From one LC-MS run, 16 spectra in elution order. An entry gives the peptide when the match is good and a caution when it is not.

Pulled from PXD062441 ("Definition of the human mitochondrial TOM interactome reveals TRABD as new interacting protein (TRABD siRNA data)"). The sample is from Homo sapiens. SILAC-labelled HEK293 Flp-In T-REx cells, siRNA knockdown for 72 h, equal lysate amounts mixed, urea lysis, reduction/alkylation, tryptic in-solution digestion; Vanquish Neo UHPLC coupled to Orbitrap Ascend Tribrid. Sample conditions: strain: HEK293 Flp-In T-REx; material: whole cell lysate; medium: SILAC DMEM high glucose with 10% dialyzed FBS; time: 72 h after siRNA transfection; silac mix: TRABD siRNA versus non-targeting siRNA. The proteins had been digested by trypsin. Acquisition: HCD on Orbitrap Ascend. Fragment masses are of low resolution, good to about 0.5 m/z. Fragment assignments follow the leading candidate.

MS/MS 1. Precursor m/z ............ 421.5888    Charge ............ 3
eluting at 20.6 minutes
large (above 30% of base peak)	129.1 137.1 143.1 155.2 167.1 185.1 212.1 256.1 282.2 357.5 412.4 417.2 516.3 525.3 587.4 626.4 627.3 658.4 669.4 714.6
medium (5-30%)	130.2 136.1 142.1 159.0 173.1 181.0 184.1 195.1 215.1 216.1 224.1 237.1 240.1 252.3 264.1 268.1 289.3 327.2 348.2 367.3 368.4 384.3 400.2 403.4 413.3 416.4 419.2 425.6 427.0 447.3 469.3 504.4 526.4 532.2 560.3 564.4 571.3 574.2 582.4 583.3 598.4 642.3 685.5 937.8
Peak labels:
- 155.2: y1 +K[+8.0142]
- 268.1: y2 +I
- 367.3: y3 +V
- 504.4: y4 +H
- 714.6: y6 +PL
- 937.8: y8 +SK[+8.0142]
- 469.3: y8^2
- 137.1: y1-H2O
Leading candidate: NNPSK[+8.0142]PLHVIK[+8.0142]
Assignment confidence: 98%

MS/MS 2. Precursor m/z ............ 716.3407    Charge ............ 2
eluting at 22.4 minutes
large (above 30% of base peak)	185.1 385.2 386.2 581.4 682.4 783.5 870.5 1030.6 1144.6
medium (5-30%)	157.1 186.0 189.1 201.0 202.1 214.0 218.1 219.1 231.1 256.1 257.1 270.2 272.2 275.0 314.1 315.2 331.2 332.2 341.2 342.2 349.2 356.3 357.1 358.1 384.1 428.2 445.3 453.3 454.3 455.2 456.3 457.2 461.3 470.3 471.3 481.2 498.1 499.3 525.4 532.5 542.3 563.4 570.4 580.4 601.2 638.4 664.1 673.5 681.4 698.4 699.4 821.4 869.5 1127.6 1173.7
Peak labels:
- 185.1: y1 +R[+10.0083]
- 314.1: y2 +E
- 385.2: y3 +A
- 581.4: y5 +PV
- 682.4: y6 +T
- 783.5: y7 +T
- 870.5: y8 +S
- 1030.6: y9 +C[+57.0215]
- 1144.6: y10 +N
- 189.1: b2 +ST
- 563.4: y5-H2O
- 1127.6: y10-NH3
- 270.2: b3-H2O
Leading candidate: STVNC[+57.0215]STTPVAER[+10.0083]
Assignment confidence: 99%

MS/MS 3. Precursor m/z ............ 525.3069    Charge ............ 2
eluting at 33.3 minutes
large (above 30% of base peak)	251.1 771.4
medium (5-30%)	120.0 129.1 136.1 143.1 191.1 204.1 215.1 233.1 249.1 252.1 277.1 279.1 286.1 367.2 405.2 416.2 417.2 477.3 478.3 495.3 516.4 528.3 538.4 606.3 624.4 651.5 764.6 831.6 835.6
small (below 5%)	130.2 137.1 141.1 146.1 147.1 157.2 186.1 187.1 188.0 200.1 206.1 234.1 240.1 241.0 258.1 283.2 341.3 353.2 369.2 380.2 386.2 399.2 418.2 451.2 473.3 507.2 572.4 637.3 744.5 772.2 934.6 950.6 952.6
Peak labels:
- 252.1: y2 +PK[+8.0142]
- 380.2: y3 +Q
- 451.2: y4 +A
- 538.4: y5 +S
- 651.5: y6 +L
- 764.6: y7 +L
- 835.6: y8 +A
- 950.6: y9 +D
- 215.1: b2 +VD
- 286.1: b3 +A
- 399.2: b4 +L
- 495.3: b5-NH3
- 187.1: a2
- 258.1: a3
Leading candidate: VDALLSAQPK[+8.0142]
Assignment confidence: 90%

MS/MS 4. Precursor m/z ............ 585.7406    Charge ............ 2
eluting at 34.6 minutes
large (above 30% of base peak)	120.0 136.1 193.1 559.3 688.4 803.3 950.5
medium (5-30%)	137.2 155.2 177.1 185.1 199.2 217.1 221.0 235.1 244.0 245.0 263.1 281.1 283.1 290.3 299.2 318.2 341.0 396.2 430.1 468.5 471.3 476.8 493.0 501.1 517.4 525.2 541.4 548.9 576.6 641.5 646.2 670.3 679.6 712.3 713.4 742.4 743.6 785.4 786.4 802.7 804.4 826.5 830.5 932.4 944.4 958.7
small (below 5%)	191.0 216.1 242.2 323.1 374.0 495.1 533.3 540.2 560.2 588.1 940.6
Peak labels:
- 185.1: y1 +R[+10.0083]
- 299.2: y2 +N
- 430.1: y3 +M
- 559.3: y4 +E
- 688.4: y5 +E
- 803.3: y6 +D
- 950.5: y7 +F
- 281.1: y2-H2O
- 670.3: y5-H2O
- 785.4: y6-H2O
- 786.4: y6-NH3
- 932.4: y7-H2O
- 193.1: a2
- 576.6: precursor-H2O^2
- 120.0: imm. F
- 136.1: imm. Y
- 560.2: y4 iso1
- 804.4: y6 iso1
Leading candidate: GYFDEEMNR[+10.0083]
Assignment confidence: 99%

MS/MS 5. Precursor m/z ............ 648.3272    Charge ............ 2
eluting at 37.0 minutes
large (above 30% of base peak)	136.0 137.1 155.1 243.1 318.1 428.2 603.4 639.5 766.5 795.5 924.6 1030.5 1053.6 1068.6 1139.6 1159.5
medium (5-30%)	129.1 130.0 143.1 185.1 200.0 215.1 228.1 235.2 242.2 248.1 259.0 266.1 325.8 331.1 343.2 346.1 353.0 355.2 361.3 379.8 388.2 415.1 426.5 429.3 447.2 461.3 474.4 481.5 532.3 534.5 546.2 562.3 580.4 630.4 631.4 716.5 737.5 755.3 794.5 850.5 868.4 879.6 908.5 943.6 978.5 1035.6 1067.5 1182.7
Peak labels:
- 185.1: y1 +R[+10.0083]
- 447.2: y3 +VY
- 546.2: y4 +V
- 603.4: y5 +G
- 766.5: y6 +Y
- 924.6: y8 +GT
- 1053.6: y9 +E
- 1182.7: y10 +E
- 243.1: b2 +IE
- 331.1: y2-NH3
- 850.5: y7-NH3
- 1035.6: y9-H2O
- 215.1: a2
- 639.5: precursor-H2O^2
- 136.0: imm. Y
Leading candidate: IEEGTYGVVYR[+10.0083]
Assignment confidence: 99%

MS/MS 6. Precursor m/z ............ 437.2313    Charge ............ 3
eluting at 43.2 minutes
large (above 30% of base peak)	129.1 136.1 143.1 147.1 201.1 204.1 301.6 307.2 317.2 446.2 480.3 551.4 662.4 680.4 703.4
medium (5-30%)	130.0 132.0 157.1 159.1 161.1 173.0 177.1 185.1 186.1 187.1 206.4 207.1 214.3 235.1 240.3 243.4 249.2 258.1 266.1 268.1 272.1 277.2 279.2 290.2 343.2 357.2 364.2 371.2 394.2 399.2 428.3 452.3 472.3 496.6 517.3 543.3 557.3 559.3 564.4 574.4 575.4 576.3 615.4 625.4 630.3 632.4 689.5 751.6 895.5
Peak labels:
- 147.1: y1 +K
- 204.1: y2 +G
- 480.3: y4 +YL
- 551.4: y5 +A
- 680.4: y6 +E
- 751.6: y7 +A
- 446.2: b3 +[+57.0215]-MKE
- 559.3: b4 +I
- 630.3: b5 +A
- 129.1: y1-H2O
- 186.1: y2-H2O
- 187.1: y2-NH3
- 371.2: b6-H2O^2
- 161.1: a1
- 159.1: b2^2 or y3^2
- 317.2: y3 or b2
- 136.1: imm. Y
Leading candidate: [+57.0215]-MKEIAEAYLGK
Assignment confidence: 70%

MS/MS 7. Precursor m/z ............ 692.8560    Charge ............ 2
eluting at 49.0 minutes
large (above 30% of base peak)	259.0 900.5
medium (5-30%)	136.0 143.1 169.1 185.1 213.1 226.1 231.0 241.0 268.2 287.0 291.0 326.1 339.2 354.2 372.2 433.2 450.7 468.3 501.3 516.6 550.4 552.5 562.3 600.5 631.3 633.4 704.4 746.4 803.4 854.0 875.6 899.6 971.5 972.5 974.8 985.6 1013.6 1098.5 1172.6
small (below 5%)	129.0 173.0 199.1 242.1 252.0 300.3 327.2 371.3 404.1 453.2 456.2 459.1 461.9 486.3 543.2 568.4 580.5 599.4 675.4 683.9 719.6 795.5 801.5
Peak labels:
- 433.2: y3 +YDK[+8.0142]
- 562.3: y4 +E
- 633.4: y5 +A
- 704.4: y6 +A
- 803.4: y7 +V
- 900.5: y8 +P
- 450.7: y8^2
- 1013.6: y9 +I
- 259.0: b2 +EE
- 372.2: b3 +I
- 241.0: b2-H2O
- 354.2: b3-H2O
- 468.3: b4-NH3
- 795.5: a8
- 683.9: precursor-H2O^2
Leading candidate: EEIIPVAAEYDK[+8.0142]
Assignment confidence: 99%

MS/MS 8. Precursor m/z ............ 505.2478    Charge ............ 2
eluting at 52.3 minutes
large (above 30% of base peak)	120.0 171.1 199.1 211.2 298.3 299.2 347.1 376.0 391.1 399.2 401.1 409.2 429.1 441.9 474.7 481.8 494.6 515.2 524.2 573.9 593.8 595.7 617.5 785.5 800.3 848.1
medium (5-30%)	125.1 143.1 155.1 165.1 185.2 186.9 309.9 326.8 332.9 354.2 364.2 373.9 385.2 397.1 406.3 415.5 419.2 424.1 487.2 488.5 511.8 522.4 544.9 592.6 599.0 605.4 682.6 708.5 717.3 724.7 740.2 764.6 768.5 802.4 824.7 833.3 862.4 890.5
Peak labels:
- 155.1: y1 +K[+8.0142]
- 401.1: y3 +FV
- 488.5: y4 +S
- 617.5: y5 +E
- 764.6: y6 +F
- 376.0: b3-NH3
- 120.0: imm. F
Leading candidate: MNFESFVK[+8.0142]
Assignment confidence: 45%

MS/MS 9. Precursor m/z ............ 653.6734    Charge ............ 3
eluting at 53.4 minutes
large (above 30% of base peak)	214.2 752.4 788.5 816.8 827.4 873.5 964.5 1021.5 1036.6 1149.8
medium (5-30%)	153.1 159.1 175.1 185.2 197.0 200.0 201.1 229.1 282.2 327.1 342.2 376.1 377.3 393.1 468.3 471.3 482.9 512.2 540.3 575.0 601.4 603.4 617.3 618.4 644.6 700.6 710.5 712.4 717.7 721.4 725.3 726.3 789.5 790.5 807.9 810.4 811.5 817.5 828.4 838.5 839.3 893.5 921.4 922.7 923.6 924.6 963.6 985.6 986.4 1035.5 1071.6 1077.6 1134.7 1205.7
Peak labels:
- 185.2: y1 +R[+10.0083]
- 617.3: y6
- 827.4: y8 +PL
- 964.5: y9 +H
- 1021.5: y10 +G
- 1134.7: y11 +L
- 1205.7: y12 +A
- 603.4: y12^2
- 752.4: y16^2
- 816.8: y17^2 +E
- 873.5: y18^2 +I
- 214.2: b2 +VN
- 700.6: b15^2
- 712.4: y7-H2O
- 810.4: y8-NH3
- 327.1: b3 or y2-H2O
- 807.9: b18^2 or y17-H2O^2
- 828.4: y8 iso1
Leading candidate: VNIEGGAIALGHPLGASGC[+57.0215]R[+10.0083]
Assignment confidence: 99%

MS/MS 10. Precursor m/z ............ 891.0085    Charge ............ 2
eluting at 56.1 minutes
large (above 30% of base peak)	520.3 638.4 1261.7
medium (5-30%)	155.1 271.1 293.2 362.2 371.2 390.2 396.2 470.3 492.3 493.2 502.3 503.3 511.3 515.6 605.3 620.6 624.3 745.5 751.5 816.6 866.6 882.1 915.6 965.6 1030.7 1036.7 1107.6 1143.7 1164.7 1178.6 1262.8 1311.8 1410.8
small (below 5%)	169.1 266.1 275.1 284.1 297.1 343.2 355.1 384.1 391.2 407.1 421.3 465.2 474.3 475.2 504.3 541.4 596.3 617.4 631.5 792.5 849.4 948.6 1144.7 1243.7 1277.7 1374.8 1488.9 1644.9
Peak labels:
- 155.1: y1 +K[+8.0142]
- 284.1: y2 +E
- 371.2: y3 +S
- 470.3: y4 +V
- 541.4: y5 +A
- 638.4: y6 +P
- 751.5: y7 +L
- 866.6: y8 +D
- 965.6: y9 +V
- 1036.7: y10 +A
- 1107.6: y11 +A
- 1164.7: y12 +G
- 1261.7: y13 +P
- 631.5: y13^2
- 1374.8: y14 +L
- 1488.9: y15 +N
- 1644.9: y17 +GV
- 293.2: b3 +K[+8.0142]GV
- 520.3: b5 +NL
- 617.4: b6 +P
- 745.5: b8 +GA
- 816.6: b9 +A
- 915.6: b10 +V
- 1030.7: b11 +D
- 1143.7: b12 +L
- 1311.8: b14 +PA
- 1410.8: b15 +V
- 948.6: y9-NH3
- 474.3: y9-H2O^2
- 1243.7: y13-H2O
- 275.1: b3-H2O
- 390.2: b4-NH3
- 502.3: b5-H2O
- 503.3: b5-NH3
- 492.3: a5
- 882.1: precursor-H2O^2
- 391.2: b4-NH3 iso1
- 504.3: b5-NH3 iso1
- 1144.7: b12 iso1
- 1262.8: y13 iso1
Leading candidate: K[+8.0142]GVNLPGAAVDLPAVSEK[+8.0142]
Assignment confidence: 99%

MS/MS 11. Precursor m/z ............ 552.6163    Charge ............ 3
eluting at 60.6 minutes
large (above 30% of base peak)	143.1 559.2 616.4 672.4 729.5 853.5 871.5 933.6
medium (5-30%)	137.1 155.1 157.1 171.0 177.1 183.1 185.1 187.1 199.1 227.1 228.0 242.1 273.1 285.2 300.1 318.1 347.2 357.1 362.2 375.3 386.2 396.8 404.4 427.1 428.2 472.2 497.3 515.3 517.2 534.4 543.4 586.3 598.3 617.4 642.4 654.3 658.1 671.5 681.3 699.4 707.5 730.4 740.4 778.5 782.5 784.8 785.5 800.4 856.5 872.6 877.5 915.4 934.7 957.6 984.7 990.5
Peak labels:
- 155.1: y1 +K[+8.0142]
- 242.1: y2 +S
- 357.1: y3 +D
- 472.2: y4 +D
- 559.2: y5 +S
- 672.4: y6 +L
- 785.5: y7 +L
- 856.5: y8 +A
- 957.6: y9 +T
- 285.2: b2 +FH
- 143.1: b2^2
- 386.2: b3 +T
- 515.3: b4 +E
- 586.3: b5 +A
- 699.4: b6 +L
- 800.4: b7 +T
- 871.5: b8 +A
- 984.7: b9 +L
- 137.1: y1-H2O
- 654.3: y6-H2O
- 497.3: b4-H2O
- 681.3: b6-H2O
- 853.5: b8-H2O
- 872.6: b8 iso1
Leading candidate: FHTEALTALLSDDSK[+8.0142]
Assignment confidence: 99%

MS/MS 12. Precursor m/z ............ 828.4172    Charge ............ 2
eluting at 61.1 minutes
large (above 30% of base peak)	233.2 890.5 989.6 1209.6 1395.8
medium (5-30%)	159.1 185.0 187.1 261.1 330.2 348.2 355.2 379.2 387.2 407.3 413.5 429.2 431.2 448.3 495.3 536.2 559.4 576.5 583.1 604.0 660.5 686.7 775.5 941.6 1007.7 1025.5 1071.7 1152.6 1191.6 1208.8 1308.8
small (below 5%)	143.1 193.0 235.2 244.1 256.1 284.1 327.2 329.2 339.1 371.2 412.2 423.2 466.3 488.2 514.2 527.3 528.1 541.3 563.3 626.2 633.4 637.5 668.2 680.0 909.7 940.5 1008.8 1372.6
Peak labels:
- 185.0: y1 +R[+10.0083]
- 284.1: y2 +V
- 431.2: y3 +F
- 559.4: y4 +Q
- 660.5: y5 +T
- 775.5: y6 +D
- 890.5: y7 +D
- 989.6: y8 +V
- 495.3: y8^2
- 1152.6: y9 +Y
- 1209.6: y10 +G
- 1308.8: y11 +V
- 1395.8: y12 +S
- 261.1: b2 +FI
- 348.2: b3 +S
- 1372.6: b12
- 541.3: y4-H2O
- 1191.6: y10-H2O
- 330.2: b3-H2O
- 429.2: b4-H2O
- 233.2: a2
Leading candidate: FISVGYVDDTQFVR[+10.0083]
Assignment confidence: 99%

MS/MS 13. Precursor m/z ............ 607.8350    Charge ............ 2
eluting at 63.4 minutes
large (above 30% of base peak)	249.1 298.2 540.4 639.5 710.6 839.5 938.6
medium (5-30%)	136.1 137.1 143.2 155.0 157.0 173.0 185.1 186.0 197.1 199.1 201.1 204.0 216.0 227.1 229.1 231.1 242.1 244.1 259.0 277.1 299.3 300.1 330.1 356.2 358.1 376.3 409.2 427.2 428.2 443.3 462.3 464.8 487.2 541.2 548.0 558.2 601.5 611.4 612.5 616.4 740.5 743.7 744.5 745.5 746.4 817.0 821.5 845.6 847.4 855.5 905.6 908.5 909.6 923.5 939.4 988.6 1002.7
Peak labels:
- 185.1: y1 +R[+10.0083]
- 298.2: y2 +L
- 427.2: y3 +E
- 540.4: y4 +L
- 639.5: y5 +V
- 710.6: y6 +A
- 839.5: y7 +E
- 938.6: y8 +V
- 277.1: b2 +EF
- 376.3: b3 +V
- 409.2: y3-H2O
- 821.5: y7-H2O
- 259.0: b2-H2O
- 358.1: b3-H2O
- 487.2: b4-H2O
- 558.2: b5-H2O
- 249.1: a2
- 1002.7: a9
- 428.2: y3 iso1
- 541.2: y4 iso1
Leading candidate: EFVEAVLELR[+10.0083]
Assignment confidence: 99%

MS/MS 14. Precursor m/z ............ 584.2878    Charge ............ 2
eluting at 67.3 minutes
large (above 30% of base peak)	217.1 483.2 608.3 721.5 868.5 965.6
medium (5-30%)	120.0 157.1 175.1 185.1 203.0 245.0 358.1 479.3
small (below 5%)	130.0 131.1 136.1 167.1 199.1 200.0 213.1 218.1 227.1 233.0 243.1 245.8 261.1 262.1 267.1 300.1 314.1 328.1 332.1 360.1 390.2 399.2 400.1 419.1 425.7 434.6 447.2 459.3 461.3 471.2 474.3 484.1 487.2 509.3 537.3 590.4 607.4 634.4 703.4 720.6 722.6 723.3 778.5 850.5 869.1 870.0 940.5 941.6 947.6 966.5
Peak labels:
- 332.1: y2 +FR[+10.0083]
- 479.3: y3 +F
- 608.3: y4 +E
- 721.5: y5 +L
- 868.5: y6 +F
- 965.6: y7 +P
- 483.2: y7^2
- 203.0: b2 +SD
- 300.1: b3 +P
- 447.2: b4 +F
- 167.1: y1-H2O
- 314.1: y2-H2O
- 461.3: y3-H2O
- 590.4: y4-H2O
- 703.4: y5-H2O
- 175.1: a2
- 185.1: y1 or b2-H2O
- 120.0: imm. F
- 722.6: y5 iso1
- 966.5: y7 iso1
Leading candidate: SDPFLEFFR[+10.0083]
Assignment confidence: 99%

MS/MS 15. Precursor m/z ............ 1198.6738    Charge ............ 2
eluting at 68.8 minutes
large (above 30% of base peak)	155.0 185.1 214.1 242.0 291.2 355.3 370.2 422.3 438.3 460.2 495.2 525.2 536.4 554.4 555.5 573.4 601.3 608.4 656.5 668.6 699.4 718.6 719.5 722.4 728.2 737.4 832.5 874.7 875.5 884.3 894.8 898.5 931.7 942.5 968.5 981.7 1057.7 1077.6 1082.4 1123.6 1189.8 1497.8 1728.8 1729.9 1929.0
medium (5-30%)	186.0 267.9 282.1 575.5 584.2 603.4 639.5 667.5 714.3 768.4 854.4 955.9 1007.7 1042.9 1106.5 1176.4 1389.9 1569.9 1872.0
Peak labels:
- 422.3: y4
- 719.5: y7 +PSL
- 832.5: y8 +L
- 1057.7: y11 +PGA
- 1389.9: y15
- 1872.0: y20
- 1929.0: y21 +G
- 242.0: b2 +QI
- 355.3: b3 +L
- 525.2: b5 +LG
- 894.8: b9
- 1007.7: b10 +L
- 718.6: b7-H2O
- 1077.6: b11-NH3
- 214.1: a2
- 1189.8: precursor-H2O^2
Leading candidate: QILLGPNTGLSGGMPGALPSLPGK[+8.0142]I
Assignment confidence: 85%

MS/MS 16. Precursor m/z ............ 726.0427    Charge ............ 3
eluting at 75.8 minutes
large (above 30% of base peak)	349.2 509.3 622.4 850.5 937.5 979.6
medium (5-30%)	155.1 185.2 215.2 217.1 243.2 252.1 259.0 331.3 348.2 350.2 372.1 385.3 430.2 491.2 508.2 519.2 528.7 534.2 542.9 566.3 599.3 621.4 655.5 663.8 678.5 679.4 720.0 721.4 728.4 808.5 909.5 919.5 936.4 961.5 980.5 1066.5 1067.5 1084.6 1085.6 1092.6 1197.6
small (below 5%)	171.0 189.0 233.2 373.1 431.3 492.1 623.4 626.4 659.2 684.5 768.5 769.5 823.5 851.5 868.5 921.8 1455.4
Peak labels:
- 155.1: y1 +K[+8.0142]
- 252.1: y2 +P
- 349.2: y3 +P
- 509.3: y4 +C[+57.0215]
- 622.4: y5 +L
- 721.4: y6 +V
- 850.5: y7 +E
- 979.6: y8 +E
- 1092.6: y9 +L
- 621.4: y15^3
- 217.1: b2 +TD
- 430.2: b4 +VN
- 566.3: b5 +K[+8.0142]
- 679.4: b6 +I
- 808.5: b7 +E
- 937.5: b8 +E
- 1084.6: b9 +F
- 542.9: b9^2
- 1197.6: b10 +L
- 599.3: b10^2
- 663.8: b11^2 +E
- 728.4: b12^2 +E
- 491.2: y4-H2O
- 961.5: y8-H2O
- 919.5: b8-H2O
- 1067.5: b9-NH3
- 189.0: a2
- 909.5: a8
- 350.2: y3 iso1
- 623.4: y5 iso1
- 851.5: y7 iso1
- 1085.6: b9 iso1
Leading candidate: TDVNK[+8.0142]IEEFLEEVLC[+57.0215]PPK[+8.0142]
Assignment confidence: 99%